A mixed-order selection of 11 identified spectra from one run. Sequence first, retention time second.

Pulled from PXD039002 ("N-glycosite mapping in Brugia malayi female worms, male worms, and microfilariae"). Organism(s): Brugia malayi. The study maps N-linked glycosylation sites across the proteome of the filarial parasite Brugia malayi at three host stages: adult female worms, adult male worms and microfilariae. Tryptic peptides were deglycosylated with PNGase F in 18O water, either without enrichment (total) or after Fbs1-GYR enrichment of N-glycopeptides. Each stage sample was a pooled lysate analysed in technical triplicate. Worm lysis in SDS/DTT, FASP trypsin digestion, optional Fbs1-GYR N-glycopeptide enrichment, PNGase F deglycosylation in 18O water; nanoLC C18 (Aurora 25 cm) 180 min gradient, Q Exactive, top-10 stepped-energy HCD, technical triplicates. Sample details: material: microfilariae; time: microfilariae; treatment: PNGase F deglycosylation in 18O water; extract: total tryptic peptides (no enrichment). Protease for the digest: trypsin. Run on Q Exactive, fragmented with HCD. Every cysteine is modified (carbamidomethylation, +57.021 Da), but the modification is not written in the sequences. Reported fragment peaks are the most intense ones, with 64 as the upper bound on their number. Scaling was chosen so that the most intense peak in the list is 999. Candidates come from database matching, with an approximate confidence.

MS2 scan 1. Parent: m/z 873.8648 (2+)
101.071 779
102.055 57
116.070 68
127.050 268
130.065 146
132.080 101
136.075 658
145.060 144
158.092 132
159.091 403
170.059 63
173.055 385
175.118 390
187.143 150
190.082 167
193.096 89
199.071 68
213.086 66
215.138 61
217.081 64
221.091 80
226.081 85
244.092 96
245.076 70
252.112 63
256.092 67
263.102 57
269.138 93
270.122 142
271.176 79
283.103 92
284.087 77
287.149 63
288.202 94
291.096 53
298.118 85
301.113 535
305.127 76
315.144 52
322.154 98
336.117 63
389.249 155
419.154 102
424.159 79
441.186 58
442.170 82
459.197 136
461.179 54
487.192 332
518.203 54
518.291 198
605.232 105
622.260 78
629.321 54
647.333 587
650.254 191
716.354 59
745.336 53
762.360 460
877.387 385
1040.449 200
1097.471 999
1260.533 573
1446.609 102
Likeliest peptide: GDQWYGYDN(+0.98)EETIR
Confidence: 99%
Interpreted peaks: 101.071 [Imm-Q]; 102.055 [Imm-E]; 136.075 [Imm-Y]; 145.060 [a2+]; 158.092 [y1-NH3+]; 159.091 [Imm-W]; 173.055 [b2+]; 175.118 [y1+]; 187.143 [int. TI-CO]; 193.096 [int. YG-CO]; 215.138 [int. TI]; 217.081 [int. N(+0.98)E-CO]; 221.091 [int. YG]; 244.092 [int. DQ]; 245.076 [int. N(+0.98)E]; 271.176 [y2-NH3+]; 283.103 [b3-H2O+]; 284.087 [b3-NH3+]; 287.149 [int. QW-CO]; 288.202 [y2+]; 301.113 [b3+]; 315.144 [int. QW]; 336.117 [int. GYD]; 389.249 [y3+]; 459.197 [a4+]; 487.192 [b4+]; 518.291 [y4+]; 622.260 [y10-NH3++]; 629.321 [y5-H2O+]; 647.333 [y5+]; 650.254 [b5+]; 745.336 [y6-NH3+]; 762.360 [y6+]; 877.387 [y7+]; 1040.449 [y8+]; 1097.471 [y9+]; 1260.533 [y10+]; 1446.609 [y11+]
RT: 68.4 min

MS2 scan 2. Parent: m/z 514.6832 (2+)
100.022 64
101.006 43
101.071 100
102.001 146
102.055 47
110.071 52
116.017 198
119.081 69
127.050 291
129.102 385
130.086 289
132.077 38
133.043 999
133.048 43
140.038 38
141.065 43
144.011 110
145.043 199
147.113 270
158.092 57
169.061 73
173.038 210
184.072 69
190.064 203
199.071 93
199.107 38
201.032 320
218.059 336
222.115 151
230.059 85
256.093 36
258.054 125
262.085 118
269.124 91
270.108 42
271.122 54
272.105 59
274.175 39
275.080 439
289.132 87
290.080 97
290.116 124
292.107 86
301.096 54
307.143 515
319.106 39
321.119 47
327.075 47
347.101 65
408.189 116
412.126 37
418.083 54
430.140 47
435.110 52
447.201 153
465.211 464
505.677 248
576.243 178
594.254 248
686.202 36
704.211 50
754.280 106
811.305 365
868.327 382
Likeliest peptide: CGGCEGTCK
Confidence: 99%
Interpreted peaks: 102.055 [Imm-E]; 129.102 [y1-H2O+]; 130.086 [y1-NH3+]; 133.043 [a1+]; 147.113 [y1+]; 190.064 [a2+]; 218.059 [b2+]; 262.085 [int. TC]; 275.080 [b3+]; 289.132 [y2-H2O+]; 290.080 [int. CE]; 290.116 [y2-NH3+]; 301.096 [int. GTC-H2O]; 307.143 [y2+]; 319.106 [int. GTC]; 347.101 [int. GCE]; 408.189 [y3+]; 435.110 [b4+]; 447.201 [y4-H2O+]; 465.211 [y4+]; 505.677 [precursor-H2O++]; 576.243 [y5-H2O+]; 594.254 [y5+]; 704.211 [b7-H2O+]; 754.280 [y6+]; 811.305 [y7+]; 868.327 [y8+]
RT: 10.1 min

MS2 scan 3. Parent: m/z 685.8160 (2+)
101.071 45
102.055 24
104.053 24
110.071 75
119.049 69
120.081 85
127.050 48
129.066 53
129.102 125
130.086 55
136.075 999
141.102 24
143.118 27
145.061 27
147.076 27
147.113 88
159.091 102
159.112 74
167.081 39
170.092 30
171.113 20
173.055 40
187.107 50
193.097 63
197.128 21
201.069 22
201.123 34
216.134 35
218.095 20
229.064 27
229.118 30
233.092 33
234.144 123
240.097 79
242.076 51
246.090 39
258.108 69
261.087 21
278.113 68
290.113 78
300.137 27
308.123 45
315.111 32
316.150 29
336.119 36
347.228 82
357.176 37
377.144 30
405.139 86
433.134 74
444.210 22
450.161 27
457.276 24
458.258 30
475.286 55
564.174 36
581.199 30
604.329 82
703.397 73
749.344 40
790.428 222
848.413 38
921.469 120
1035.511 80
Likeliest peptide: N(+0.98)GYNMSVEQLSK
Confidence: 98%
Interpreted peaks: 101.071 [Imm-Q]; 102.055 [Imm-E]; 104.053 [Imm-M]; 129.102 [y1-H2O+]; 130.086 [y1-NH3+]; 136.075 [Imm-Y]; 145.061 [a2+]; 147.113 [y1+]; 159.112 [int. SV-CO]; 173.055 [b2+]; 187.107 [int. SV]; 201.123 [int. LS]; 216.134 [y2-H2O+]; 218.095 [int. NM-CO]; 229.118 [int. VE]; 234.144 [y2+]; 240.097 [int. EQ-H2O]; 246.090 [int. NM]; 258.108 [int. EQ]; 278.113 [int. YN]; 308.123 [a3+]; 316.150 [int. SVE]; 336.119 [b3+]; 347.228 [y3+]; 357.176 [int. VEQ]; 433.134 [b4-NH3+]; 444.210 [int. SVEQ]; 450.161 [b4+]; 457.276 [y4-H2O+]; 458.258 [y4-NH3+]; 475.286 [y4+]; 564.174 [b5-NH3+]; 581.199 [b5+]; 604.329 [y5+]; 703.397 [y6+]; 790.428 [y7+]; 921.469 [y8+]; 1035.511 [y9+]
RT: 62.9 min

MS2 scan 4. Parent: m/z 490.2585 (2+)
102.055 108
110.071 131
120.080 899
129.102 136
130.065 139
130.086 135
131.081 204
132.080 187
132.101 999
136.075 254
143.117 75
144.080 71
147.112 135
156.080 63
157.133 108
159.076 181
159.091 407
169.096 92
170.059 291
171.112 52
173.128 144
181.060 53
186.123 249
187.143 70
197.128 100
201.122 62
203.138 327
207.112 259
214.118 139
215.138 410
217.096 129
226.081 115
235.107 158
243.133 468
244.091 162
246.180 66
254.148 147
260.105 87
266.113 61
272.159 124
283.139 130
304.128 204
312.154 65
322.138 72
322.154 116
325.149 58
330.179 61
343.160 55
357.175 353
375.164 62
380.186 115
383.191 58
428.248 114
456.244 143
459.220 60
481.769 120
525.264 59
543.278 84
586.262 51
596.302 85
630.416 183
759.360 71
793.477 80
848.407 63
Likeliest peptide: LENVSFSAL
Confidence: 99%
Interpreted peaks: 102.055 [Imm-E]; 120.080 [Imm-F]; 132.101 [y1+]; 203.138 [y2+]; 215.138 [a2+]; 243.133 [b2+]; 272.159 [y3-H2O+]; 304.128 [int. SFS-H2O]; 322.138 [int. SFS]; 325.149 [int. ENV-H2O]; 343.160 [int. ENV]; 357.175 [b3+]; 428.248 [a4+]; 456.244 [b4+]; 525.264 [b5-H2O+]; 543.278 [b5+]; 759.360 [b7-H2O+]; 848.407 [b8+]
RT: 85.7 min

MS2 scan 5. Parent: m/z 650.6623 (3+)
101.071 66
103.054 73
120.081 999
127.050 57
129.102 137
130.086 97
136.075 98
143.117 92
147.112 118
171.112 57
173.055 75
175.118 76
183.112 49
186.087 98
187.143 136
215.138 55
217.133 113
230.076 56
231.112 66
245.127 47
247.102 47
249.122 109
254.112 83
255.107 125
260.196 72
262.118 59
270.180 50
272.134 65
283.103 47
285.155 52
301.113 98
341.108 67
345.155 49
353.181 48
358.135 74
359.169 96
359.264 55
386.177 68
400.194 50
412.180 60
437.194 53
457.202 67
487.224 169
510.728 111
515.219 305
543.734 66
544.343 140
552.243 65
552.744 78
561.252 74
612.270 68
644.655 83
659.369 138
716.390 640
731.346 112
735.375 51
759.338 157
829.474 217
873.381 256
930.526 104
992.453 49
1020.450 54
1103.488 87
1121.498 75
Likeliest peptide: DRNEPFNFTLGN(+0.98)GQVIK
Confidence: 99%
Interpreted peaks: 101.071 [Imm-Q]; 120.081 [Imm-F]; 129.102 [y1-H2O+]; 130.086 [y1-NH3+]; 143.117 [int. LG-CO]; 147.112 [y1+]; 171.112 [int. LG]; 173.055 [int. GN(+0.98)]; 186.087 [int. GQ]; 187.143 [int. TL-CO]; 215.138 [int. TL]; 217.133 [int. PF-CO]; 230.076 [int. GN(+0.98)G]; 231.112 [int. FT-H2O]; 245.127 [int. PF]; 249.122 [int. FT]; 255.107 [b2-NH3+]; 260.196 [y2+]; 262.118 [int. FN]; 272.134 [b2+]; 285.155 [int. GQV]; 301.113 [int. N(+0.98)GQ]; 358.135 [int. GN(+0.98)GQ]; 359.169 [int. PFN]; 359.264 [y3+]; 386.177 [b3+]; 400.194 [int. RNE]; 437.194 [b7++]; 487.224 [a4+]; 510.728 [b8++]; 515.219 [b4+]; 544.343 [y5+]; 552.243 [b9-H2O++]; 552.744 [b9-H2O++ isotope]; 561.252 [b9++]; 612.270 [b5+]; 644.655 [precursor-H2O+++]; 659.369 [y6+]; 716.390 [y7+]; 731.346 [a6+]; 759.338 [b6+]; 829.474 [y8+]; 873.381 [b7+]; 930.526 [y9+]; 992.453 [a8+]; 1020.450 [b8+]; 1103.488 [b9-H2O+]; 1121.498 [b9+]
RT: 87.5 min

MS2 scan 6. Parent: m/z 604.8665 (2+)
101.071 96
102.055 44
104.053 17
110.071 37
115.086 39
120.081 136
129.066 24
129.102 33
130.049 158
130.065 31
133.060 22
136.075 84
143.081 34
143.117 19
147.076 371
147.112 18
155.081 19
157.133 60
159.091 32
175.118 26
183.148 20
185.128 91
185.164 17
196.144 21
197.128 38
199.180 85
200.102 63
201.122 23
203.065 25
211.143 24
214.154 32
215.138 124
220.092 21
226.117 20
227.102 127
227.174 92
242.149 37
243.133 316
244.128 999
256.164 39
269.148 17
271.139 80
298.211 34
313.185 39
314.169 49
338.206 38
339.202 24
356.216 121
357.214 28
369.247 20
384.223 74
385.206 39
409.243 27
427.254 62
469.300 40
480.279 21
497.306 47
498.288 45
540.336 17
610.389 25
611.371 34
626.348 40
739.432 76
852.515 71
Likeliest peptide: LELIAAQIIPQ
Confidence: 99%
Interpreted peaks: 101.071 [Imm-Q]; 102.055 [Imm-E]; 115.086 [int. AA-CO]; 129.066 [y1-H2O+]; 130.049 [y1-NH3+]; 143.081 [int. AA]; 147.076 [y1+]; 157.133 [int. IA-CO]; 183.148 [int. IP-CO]; 185.128 [int. IA]; 199.180 [int. LI-CO]; 200.102 [int. AQ]; 211.143 [int. IP]; 214.154 [int. QI-CO]; 215.138 [a2+]; 226.117 [y2-H2O+]; 227.102 [y2-NH3+]; 227.174 [int. LI]; 242.149 [int. QI]; 243.133 [b2+]; 244.128 [y2+]; 256.164 [int. IAA]; 271.139 [int. AAQ]; 298.211 [int. LIA]; 313.185 [int. AQI]; 338.206 [b3-H2O+]; 339.202 [y3-H2O+]; 356.216 [b3+]; 357.214 [y3+]; 369.247 [int. LIAA]; 384.223 [int. IAAQ]; 427.254 [int. ELIA]; 469.300 [b4+]; 540.336 [b5+]; 611.371 [b6+]; 739.432 [b7+]; 852.515 [b8+]
RT: 108.2 min

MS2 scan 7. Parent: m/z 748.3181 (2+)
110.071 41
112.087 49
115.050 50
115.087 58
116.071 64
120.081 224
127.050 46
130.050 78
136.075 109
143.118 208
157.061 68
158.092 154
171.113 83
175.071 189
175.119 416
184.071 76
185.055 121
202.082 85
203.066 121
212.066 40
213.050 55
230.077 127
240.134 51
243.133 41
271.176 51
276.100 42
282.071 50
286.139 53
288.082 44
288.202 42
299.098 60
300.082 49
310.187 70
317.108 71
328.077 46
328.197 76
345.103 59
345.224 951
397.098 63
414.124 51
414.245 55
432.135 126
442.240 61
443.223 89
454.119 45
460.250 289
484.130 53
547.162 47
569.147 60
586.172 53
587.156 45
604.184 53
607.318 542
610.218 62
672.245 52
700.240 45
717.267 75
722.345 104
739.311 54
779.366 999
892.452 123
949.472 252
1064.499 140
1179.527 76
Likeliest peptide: DSNDDGIGDFN(+0.98)GIR
Confidence: 99%
Interpreted peaks: 112.087 [Imm-R-NH3]; 120.081 [Imm-F]; 143.118 [int. GI-CO]; 158.092 [y1-NH3+]; 171.113 [int. GI]; 175.071 [a2+]; 175.119 [y1+]; 184.071 [int. SN-H2O]; 185.055 [b2-H2O+]; 202.082 [int. SN]; 203.066 [b2+]; 230.077 [int. ND]; 271.176 [y2-NH3+]; 286.139 [int. DGI]; 288.082 [int. DDG]; 288.202 [y2+]; 299.098 [b3-H2O+]; 300.082 [b3-NH3+]; 317.108 [b3+]; 328.197 [y3-NH3+]; 345.103 [int. NDD]; 345.224 [y3+]; 414.124 [b4-H2O+]; 432.135 [b4+]; 442.240 [y4-H2O+]; 443.223 [y4-NH3+]; 460.250 [y4+]; 547.162 [b5+]; 586.172 [b6-H2O+]; 587.156 [b6-NH3+]; 604.184 [b6+]; 607.318 [y5+]; 700.240 [b7-NH3+]; 717.267 [b7+]; 722.345 [y6+]; 739.311 [precursor-H2O++]; 779.366 [y7+]; 892.452 [y8+]; 949.472 [y9+]; 1064.499 [y10+]; 1179.527 [y11+]
RT: 67.3 min

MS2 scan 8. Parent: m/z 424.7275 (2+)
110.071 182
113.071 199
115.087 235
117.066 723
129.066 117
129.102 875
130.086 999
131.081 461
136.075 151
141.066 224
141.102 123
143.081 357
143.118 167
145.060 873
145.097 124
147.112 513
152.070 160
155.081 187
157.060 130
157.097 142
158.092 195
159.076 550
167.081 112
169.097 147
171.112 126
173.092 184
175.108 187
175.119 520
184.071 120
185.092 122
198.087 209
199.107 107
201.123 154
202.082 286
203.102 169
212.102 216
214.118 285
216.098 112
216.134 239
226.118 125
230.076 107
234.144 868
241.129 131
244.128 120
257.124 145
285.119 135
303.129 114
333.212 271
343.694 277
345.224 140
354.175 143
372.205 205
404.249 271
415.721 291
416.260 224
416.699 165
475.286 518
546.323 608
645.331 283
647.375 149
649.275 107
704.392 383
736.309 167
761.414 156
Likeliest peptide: SGGTAAAVSK
Confidence: 99%
Interpreted peaks: 115.087 [int. AA-CO]; 117.066 [a2+]; 129.102 [y1-H2O+]; 130.086 [y1-NH3+]; 131.081 [int. GT-CO]; 141.066 [int. GT-H2O]; 143.081 [int. AA]; 143.118 [int. AV-CO]; 145.060 [b2+]; 145.097 [int. TA-CO]; 147.112 [y1+]; 155.081 [int. TA-H2O]; 159.076 [int. GT]; 171.112 [int. AV]; 173.092 [int. TA]; 184.071 [b3-H2O+]; 198.087 [int. GGT-H2O]; 202.082 [b3+]; 214.118 [int. AAA]; 216.098 [int. GGT]; 216.134 [y2-H2O+]; 226.118 [int. TAA-H2O]; 234.144 [y2+]; 244.128 [int. TAA]; 285.119 [b4-H2O+]; 303.129 [b4+]; 333.212 [y3+]; 343.694 [y8-H2O++]; 372.205 [y9-H2O++]; 404.249 [y4+]; 415.721 [precursor-H2O++]; 475.286 [y5+]; 546.323 [y6+]; 647.375 [y7+]; 704.392 [y8+]; 761.414 [y9+]
RT: 13.2 min

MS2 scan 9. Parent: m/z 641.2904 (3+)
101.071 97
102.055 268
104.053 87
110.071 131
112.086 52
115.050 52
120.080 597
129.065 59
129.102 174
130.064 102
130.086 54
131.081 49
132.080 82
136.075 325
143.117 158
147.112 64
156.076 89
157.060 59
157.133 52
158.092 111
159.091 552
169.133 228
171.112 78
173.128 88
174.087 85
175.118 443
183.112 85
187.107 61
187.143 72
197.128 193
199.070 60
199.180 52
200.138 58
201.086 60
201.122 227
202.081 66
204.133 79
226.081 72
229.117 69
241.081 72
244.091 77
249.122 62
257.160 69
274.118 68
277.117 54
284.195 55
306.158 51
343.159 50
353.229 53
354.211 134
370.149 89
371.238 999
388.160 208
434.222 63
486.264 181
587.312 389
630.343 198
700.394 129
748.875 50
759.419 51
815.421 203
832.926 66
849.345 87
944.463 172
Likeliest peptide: NSWFENAEEDLTDPVR
Confidence: 99%
Interpreted peaks: 102.055 [Imm-E]; 112.086 [Imm-R-NH3]; 120.080 [Imm-F]; 158.092 [y1-NH3+]; 159.091 [Imm-W]; 169.133 [int. PV-CO]; 174.087 [a2+]; 175.118 [y1+]; 197.128 [int. PV]; 201.086 [int. AE]; 201.122 [int. DL-CO]; 202.081 [b2+]; 226.081 [int. EN-H2O]; 229.117 [int. DL]; 244.091 [int. EN]; 249.122 [int. FE-CO]; 257.160 [y2-NH3+]; 274.118 [int. SW]; 277.117 [int. FE]; 353.229 [y3-H2O+]; 354.211 [y3-NH3+]; 370.149 [b3-H2O+]; 371.238 [y3+]; 388.160 [b3+]; 486.264 [y4+]; 587.312 [y5+]; 700.394 [y6+]; 815.421 [y7+]; 849.345 [b7+]; 944.463 [y8+]
RT: 103.1 min

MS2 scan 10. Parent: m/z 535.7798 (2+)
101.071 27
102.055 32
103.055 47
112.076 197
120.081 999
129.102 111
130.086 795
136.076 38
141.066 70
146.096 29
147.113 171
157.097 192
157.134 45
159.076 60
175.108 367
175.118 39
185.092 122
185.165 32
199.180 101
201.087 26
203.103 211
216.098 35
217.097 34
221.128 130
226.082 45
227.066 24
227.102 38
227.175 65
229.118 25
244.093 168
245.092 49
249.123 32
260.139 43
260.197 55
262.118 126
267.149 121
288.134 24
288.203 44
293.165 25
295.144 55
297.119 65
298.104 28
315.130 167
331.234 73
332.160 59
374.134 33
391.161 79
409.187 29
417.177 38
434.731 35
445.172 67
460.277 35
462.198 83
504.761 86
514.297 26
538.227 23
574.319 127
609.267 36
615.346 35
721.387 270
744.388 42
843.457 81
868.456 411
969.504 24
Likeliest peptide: TTFFNEAIK
Confidence: 99%
Interpreted peaks: 102.055 [Imm-E]; 120.081 [Imm-F]; 129.102 [y1-H2O+]; 130.086 [y1-NH3+]; 147.113 [y1+]; 175.108 [a2+]; 185.092 [b2-H2O+]; 201.087 [int. EA]; 203.103 [b2+]; 216.098 [int. NE-CO]; 221.128 [int. TF-CO]; 226.082 [int. NE-H2O]; 244.093 [int. NE]; 249.123 [int. TF]; 260.197 [y2+]; 262.118 [int. FN]; 267.149 [int. FF-CO]; 295.144 [int. FF]; 297.119 [int. NEA-H2O]; 315.130 [int. NEA]; 331.234 [y3+]; 332.160 [b3-H2O+]; 391.161 [int. FNE]; 409.187 [int. FFN]; 434.731 [y7++]; 460.277 [y4+]; 462.198 [int. FNEA]; 538.227 [int. FFNE]; 574.319 [y5+]; 721.387 [y6+]; 868.456 [y7+]; 969.504 [y8+]
RT: 59.7 min

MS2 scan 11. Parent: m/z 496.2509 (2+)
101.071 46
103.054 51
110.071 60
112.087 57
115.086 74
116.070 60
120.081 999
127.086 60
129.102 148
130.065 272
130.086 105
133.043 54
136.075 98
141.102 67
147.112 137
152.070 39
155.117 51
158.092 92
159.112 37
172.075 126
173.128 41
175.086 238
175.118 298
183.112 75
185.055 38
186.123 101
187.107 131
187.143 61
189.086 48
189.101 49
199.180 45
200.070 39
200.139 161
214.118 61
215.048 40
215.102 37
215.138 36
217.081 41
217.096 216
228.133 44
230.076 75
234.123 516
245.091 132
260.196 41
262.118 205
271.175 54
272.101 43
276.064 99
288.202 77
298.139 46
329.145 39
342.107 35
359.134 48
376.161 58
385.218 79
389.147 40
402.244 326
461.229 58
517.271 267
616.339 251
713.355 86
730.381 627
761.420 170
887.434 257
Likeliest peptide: NFNVDNIR
Confidence: 99%
Interpreted peaks: 112.087 [Imm-R-NH3]; 120.081 [Imm-F]; 158.092 [y1-NH3+]; 175.118 [y1+]; 186.123 [int. NV-CO]; 187.107 [int. VD-CO]; 200.139 [int. NI-CO]; 214.118 [int. NV]; 215.102 [int. VD]; 228.133 [int. NI]; 230.076 [int. DN]; 234.123 [a2+]; 245.091 [b2-NH3+]; 262.118 [b2+]; 271.175 [y2-NH3+]; 288.202 [y2+]; 329.145 [int. NVD]; 359.134 [b3-NH3+]; 376.161 [b3+]; 385.218 [y3-NH3+]; 402.244 [y3+]; 517.271 [y4+]; 616.339 [y5+]; 713.355 [y6-NH3+]; 730.381 [y6+]
RT: 46.1 min